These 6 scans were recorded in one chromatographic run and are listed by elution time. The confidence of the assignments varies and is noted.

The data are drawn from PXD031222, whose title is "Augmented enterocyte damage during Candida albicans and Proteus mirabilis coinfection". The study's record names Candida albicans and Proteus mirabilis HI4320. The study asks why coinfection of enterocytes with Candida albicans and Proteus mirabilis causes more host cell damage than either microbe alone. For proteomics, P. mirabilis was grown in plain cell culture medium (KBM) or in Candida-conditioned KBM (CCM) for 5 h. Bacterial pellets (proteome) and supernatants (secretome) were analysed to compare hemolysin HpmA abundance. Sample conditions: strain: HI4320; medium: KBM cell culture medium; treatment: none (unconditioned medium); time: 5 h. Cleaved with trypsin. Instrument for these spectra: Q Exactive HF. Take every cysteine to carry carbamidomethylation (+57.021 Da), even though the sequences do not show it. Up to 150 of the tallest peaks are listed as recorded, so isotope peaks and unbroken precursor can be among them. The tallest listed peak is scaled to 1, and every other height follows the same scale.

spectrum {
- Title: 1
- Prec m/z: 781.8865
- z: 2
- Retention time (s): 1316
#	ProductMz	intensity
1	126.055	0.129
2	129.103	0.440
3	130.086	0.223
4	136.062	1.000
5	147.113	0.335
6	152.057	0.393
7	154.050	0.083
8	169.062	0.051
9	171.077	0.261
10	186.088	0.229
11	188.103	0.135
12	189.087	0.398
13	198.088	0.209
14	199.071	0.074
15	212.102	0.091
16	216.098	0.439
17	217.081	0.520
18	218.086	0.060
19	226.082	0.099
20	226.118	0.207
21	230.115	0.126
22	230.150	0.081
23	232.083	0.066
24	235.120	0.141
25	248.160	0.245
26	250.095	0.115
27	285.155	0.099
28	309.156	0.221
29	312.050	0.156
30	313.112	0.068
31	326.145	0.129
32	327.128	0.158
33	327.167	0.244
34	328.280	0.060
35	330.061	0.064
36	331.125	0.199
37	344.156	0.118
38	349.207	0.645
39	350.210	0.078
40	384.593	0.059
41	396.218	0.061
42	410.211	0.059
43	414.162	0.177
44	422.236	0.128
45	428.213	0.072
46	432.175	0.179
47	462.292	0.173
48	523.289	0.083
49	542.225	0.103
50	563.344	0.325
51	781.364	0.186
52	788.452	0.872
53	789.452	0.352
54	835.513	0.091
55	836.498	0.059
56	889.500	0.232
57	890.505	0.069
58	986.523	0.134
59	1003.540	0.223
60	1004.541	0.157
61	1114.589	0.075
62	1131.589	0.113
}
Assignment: SENTQNTPQTITTK, probability 99%
Modifications: none | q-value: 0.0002
What each peak is:
y1-H2O: 129.103
y1-NH3: 130.086
y1: 147.113
internal-NT-CO: 188.103
a2: 189.087
internal-NT-H2O: 198.088
b2-H2O: 199.071
internal-TQ-H2O: 212.102
internal-NT: 216.098
b2: 217.081
b2 M+1: 218.086
internal-PQ: 226.118
internal-TQ: 230.115
y2-H2O: 230.150
y2: 248.160
internal-TPQ-H2O: 309.156
b3-H2O: 313.112
internal-NTQ-H2O: 326.145
internal-TPQ: 327.167
b3: 331.125
internal-NTQ: 344.156
y3: 349.207
y3 M+1: 350.210
b4-H2O: 414.162
internal-TPQT: 428.213
b4: 432.175
y4: 462.292
b5-H2O: 542.225
y5: 563.344
y7: 788.452
y7 M+1: 789.452
y8: 889.500
y8 M+1: 890.505
y9-NH3: 986.523
y9: 1003.540
y9 M+1: 1004.541
y10: 1131.589

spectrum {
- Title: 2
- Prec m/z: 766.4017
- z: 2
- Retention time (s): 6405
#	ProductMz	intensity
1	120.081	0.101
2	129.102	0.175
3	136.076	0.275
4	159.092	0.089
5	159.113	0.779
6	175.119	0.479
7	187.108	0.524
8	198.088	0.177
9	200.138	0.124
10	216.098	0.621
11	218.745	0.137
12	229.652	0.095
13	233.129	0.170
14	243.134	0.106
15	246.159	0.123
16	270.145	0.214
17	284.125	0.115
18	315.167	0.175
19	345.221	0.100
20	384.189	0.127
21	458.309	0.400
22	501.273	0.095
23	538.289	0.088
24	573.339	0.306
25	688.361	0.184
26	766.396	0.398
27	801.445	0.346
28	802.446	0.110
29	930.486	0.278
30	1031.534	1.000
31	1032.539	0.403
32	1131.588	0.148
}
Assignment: SVTNVTELN(deam)DLVAR, probability 99%
Modifications: deamidation on N9 | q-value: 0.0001
What each peak is:
a2: 159.113
y1: 175.119
b2: 187.108
internal-TN-H2O: 198.088
internal-TN: 216.098
internal-EL: 243.134
y2: 246.159
b3-H2O: 270.145
internal-VTN: 315.167
y3: 345.221
b4-H2O: 384.189
y4: 458.309
b5: 501.273
y5: 573.339
y6: 688.361
y7: 801.445
y7 M+1: 802.446
y8: 930.486
y9: 1031.534
y9 M+1: 1032.539

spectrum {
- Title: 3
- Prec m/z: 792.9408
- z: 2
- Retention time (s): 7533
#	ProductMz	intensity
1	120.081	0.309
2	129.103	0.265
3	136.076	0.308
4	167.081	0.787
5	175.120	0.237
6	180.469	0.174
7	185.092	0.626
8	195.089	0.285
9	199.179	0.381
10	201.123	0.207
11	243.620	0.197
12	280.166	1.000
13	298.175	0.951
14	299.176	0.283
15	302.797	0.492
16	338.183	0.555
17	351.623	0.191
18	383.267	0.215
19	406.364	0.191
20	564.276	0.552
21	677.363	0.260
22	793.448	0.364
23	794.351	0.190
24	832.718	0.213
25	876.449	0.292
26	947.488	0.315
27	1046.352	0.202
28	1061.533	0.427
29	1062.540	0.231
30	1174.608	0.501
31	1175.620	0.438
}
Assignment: PSLILNAAQIPEYR, probability 99%
Modifications: none | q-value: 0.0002
What each peak is:
Y immonium: 136.076
b2-H2O: 167.081
y1: 175.120
b2: 185.092
internal-SL: 201.123
b3-H2O: 280.166
b3: 298.175
b3 M+1: 299.176
y2: 338.183
y4: 564.276
y5: 677.363
y7: 876.449
y8: 947.488
y9: 1061.533
y9 M+1: 1062.540
y10: 1174.608
y10 M+1: 1175.620

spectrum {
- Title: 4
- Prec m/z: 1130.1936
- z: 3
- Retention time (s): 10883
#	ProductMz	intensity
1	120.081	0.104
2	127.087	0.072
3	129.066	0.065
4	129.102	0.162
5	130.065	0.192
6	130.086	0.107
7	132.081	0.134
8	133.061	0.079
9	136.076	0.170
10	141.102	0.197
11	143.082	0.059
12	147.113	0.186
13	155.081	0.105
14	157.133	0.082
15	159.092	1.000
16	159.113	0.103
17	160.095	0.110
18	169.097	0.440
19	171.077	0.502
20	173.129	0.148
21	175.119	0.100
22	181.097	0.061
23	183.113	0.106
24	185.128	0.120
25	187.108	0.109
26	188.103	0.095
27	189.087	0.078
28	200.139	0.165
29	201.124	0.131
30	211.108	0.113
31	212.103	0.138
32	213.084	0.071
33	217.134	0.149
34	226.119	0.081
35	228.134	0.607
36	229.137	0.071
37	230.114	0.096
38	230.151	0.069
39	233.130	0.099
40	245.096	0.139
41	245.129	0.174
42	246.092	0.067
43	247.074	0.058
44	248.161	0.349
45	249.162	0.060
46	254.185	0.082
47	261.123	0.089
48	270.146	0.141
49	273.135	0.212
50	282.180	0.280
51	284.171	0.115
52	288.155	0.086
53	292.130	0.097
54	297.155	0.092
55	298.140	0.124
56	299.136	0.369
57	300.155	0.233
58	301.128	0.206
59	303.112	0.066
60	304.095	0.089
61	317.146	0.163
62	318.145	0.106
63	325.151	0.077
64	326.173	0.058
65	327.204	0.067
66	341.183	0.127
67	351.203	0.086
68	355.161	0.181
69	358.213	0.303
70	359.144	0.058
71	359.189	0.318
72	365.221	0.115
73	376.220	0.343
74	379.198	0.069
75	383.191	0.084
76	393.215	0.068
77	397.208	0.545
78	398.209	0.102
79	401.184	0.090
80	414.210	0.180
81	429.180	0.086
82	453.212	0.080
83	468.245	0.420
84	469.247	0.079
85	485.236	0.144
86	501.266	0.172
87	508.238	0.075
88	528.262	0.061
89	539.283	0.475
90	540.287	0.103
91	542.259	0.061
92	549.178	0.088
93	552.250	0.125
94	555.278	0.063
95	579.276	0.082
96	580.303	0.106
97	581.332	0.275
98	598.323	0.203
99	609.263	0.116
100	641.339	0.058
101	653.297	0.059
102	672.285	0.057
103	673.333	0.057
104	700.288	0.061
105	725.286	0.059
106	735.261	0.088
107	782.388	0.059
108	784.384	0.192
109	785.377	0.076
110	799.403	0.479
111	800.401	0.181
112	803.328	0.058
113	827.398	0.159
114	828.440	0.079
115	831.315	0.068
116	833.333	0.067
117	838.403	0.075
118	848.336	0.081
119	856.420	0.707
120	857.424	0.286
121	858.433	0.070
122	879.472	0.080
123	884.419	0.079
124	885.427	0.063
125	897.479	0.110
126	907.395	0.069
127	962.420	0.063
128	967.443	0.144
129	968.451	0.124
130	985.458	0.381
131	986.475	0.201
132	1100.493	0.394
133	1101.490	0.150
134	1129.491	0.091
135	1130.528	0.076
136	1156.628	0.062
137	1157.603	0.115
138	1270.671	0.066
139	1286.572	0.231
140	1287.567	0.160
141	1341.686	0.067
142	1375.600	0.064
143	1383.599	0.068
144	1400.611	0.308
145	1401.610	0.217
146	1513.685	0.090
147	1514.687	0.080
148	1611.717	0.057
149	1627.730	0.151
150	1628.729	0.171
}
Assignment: STQPAIDAIM(ox)DGMNWLNLNWDEGPYYQTK via the M+1 peak, probability 40%; alternatively STQPAIDAIMDGM(ox)NWLNLNWDEGPYYQTK via the M+1 peak, probability 30%; alternatively STQPAIDAIM(ox)DGMNWLN(deam)LNWDEGPYYQTK, probability 5%
What each peak is under the best match:
internal-GP-CO: 127.087
y1-H2O: 129.102
y1-NH3: 130.086
Y immonium: 136.076
internal-PA-CO: 141.102
y1: 147.113
internal-GP: 155.081
internal-AI-CO: 157.133
W immonium: 159.092
W immonium M+1: 160.095
internal-PA: 169.097
b2-H2O: 171.077
internal-AI: 185.128
b2: 189.087
internal-LN-CO: 200.139
internal-TQ-H2O: 212.103
internal-QP: 226.119
internal-LN: 228.134
internal-LN M+1: 229.137
internal-TQ: 230.114
y2-H2O: 230.151
internal-PY-CO: 233.130
internal-MN: 246.092
y2: 248.161
y2 M+1: 249.162
internal-PY: 261.123
y4++: 270.146
internal-NW-CO: 273.135
internal-PAI: 282.180
internal-YQ: 292.130
internal-QPA: 297.155
b3-H2O: 299.136
internal-AID: 300.155
internal-NW: 301.128
internal-GMN: 303.112
internal-DGM: 304.095
b3: 317.146
internal-GPY: 318.145
y3-H2O: 358.213
y3-NH3: 359.189
y3: 376.220
internal-PAID: 397.208
internal-PAID M+1: 398.209
internal-PAIDA: 468.245
internal-PAIDA M+1: 469.247
b5: 485.236
y4: 539.283
y4 M+1: 540.287
internal-PYYQ: 552.250
b6-H2O: 580.303
internal-PAIDAI: 581.332
b6: 598.323
internal-PYYQT: 653.297
b8: 784.384
y6: 799.403
y6 M+1: 800.401
y7-H2O: 838.403
y7: 856.420
y7 M+1: 857.424
y7 M+2: 858.433
b9: 897.479
y8: 985.458
y9: 1100.493
y9 M+1: 1101.490
y10: 1286.572
y10 M+1: 1287.567
y11-NH3: 1383.599
y11: 1400.611
y11 M+1: 1401.610
y12: 1513.685
y12 M+1: 1514.687
y13: 1627.730
y13 M+1: 1628.729

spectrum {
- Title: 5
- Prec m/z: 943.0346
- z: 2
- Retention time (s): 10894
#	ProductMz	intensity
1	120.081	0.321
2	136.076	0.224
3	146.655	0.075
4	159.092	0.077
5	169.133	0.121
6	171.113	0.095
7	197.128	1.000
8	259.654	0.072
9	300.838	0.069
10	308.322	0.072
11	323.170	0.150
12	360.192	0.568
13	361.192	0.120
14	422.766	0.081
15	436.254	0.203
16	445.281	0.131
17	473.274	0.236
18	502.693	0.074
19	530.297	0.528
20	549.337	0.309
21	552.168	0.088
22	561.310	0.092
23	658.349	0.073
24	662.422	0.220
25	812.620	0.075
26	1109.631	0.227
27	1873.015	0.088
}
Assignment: (+26)-IGYIGFVPPQILIWDK, probability 40%
What each peak is:
F immonium: 120.081
Y immonium: 136.076
W immonium: 159.092
a2: 169.133
internal-IG: 171.113
b2: 197.128
internal-PPQ: 323.170
b3: 360.192
b3 M+1: 361.192
internal-PPQI: 436.254
a4: 445.281
b4: 473.274
b5: 530.297
internal-PPQIL: 549.337
internal-PPQILI: 662.422
y9: 1109.631

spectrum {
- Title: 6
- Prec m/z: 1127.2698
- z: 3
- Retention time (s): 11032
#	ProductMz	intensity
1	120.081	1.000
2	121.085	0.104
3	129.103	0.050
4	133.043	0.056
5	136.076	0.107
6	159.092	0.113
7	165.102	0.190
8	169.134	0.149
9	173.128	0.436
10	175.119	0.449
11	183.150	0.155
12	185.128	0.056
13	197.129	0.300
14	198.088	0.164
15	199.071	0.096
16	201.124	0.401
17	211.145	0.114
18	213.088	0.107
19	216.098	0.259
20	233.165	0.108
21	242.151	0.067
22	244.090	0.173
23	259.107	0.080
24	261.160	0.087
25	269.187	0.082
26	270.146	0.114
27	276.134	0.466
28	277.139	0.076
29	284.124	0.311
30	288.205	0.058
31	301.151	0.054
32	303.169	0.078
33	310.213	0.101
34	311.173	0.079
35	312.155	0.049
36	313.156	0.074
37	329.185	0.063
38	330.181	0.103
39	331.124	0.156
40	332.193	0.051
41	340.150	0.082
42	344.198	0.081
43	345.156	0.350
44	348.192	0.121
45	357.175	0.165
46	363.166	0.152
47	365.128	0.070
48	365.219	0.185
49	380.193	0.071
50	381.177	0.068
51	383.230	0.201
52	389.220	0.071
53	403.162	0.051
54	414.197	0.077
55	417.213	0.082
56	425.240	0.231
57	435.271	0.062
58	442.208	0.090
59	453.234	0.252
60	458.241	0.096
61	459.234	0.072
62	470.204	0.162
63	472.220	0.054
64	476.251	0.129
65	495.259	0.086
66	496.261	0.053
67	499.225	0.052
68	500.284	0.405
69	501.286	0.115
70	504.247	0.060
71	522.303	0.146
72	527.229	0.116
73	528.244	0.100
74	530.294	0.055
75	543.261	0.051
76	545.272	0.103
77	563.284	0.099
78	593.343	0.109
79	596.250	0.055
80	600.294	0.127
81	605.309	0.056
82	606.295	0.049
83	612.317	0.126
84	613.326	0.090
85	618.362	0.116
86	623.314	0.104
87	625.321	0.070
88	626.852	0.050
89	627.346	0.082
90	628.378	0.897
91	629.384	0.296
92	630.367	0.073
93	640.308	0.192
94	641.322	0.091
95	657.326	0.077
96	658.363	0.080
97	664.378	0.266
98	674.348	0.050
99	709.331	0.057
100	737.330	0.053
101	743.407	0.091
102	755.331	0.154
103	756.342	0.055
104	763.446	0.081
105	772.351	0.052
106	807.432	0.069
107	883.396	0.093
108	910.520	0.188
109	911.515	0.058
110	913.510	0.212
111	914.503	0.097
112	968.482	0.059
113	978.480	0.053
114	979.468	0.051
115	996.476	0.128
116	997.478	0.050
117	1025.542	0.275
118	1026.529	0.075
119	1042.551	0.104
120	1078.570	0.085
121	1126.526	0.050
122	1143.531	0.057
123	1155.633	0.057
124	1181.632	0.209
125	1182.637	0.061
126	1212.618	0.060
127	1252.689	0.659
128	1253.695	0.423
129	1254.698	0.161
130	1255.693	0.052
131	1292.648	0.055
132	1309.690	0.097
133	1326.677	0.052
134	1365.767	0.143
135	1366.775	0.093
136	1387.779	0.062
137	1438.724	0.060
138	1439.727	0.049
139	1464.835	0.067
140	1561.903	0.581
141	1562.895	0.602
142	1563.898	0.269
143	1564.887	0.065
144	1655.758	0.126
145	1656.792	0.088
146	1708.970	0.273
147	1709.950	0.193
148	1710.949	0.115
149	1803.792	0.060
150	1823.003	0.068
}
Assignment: SLFQSLPDAWGIDQLFPVLPIEGLDKPLDR, probability 99%
Modifications: none | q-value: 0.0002
What each peak is:
F immonium: 120.081
F immonium M+1: 121.085
W immonium: 159.092
internal-PV-CO: 169.134
a2: 173.128
y1: 175.119
internal-LP-CO: 183.150
internal-PV: 197.129
internal-QS-H2O: 198.088
b2: 201.124
internal-LP: 211.145
internal-PD: 213.088
internal-QS: 216.098
internal-LF-CO: 233.165
internal-QL: 242.151
internal-LF: 261.160
internal-FQ: 276.134
internal-FQ M+1: 277.139
internal-PDA: 284.124
internal-PVL: 310.213
internal-QSL-H2O: 311.173
internal-QSL: 329.185
b3-H2O: 330.181
internal-FPV: 344.198
internal-FQS-H2O: 345.156
b3: 348.192
internal-IDQ: 357.175
internal-FQS: 363.166
internal-LFQ: 389.220
internal-GIDQ: 414.197
b4-H2O: 458.241
internal-PDAW: 470.204
internal-WGID: 472.220
b4: 476.251
y4: 500.284
y4 M+1: 501.286
internal-DQLF: 504.247
internal-PDAWG: 527.229
b5-H2O: 545.272
b5: 563.284
internal-PIEGLD: 625.321
y11++: 626.852
y5: 628.378
y5 M+1: 629.384
internal-PDAWGI: 640.308
b6-H2O: 658.363
y6: 743.407
y8: 913.510
y9: 1042.551
y10: 1155.633
y11: 1252.689
y11 M+1: 1253.695
y11 M+2: 1254.698
y11 M+3: 1255.693
y12: 1365.767
y12 M+1: 1366.775
y13: 1464.835
y14: 1561.903
y14 M+1: 1562.895
y14 M+2: 1563.898
y15: 1708.970